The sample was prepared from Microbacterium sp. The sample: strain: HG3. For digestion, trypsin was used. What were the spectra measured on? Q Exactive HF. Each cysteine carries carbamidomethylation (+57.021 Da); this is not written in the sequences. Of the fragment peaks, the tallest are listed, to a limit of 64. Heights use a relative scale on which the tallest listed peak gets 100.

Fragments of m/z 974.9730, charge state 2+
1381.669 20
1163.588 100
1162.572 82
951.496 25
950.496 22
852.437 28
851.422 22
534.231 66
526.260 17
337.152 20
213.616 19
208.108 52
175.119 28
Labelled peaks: y1 (175.119) | y4 (526.260) | y7 (851.422) | y8 (950.496) | y10 (1162.572) | b2-H2O (208.108) | b3-NH3 (337.152) | y8 isotope (951.496)
Candidate sequences:
1) QPQNTFAPDVPLDTYSR (0.90)
Calculated mass: 1947.9327 Da
Explained intensity: 53%
Bond coverage: 5 of 16
Residues whose order the peaks leave open: Q1-A7, P8-D9, P11-D13, T14-S16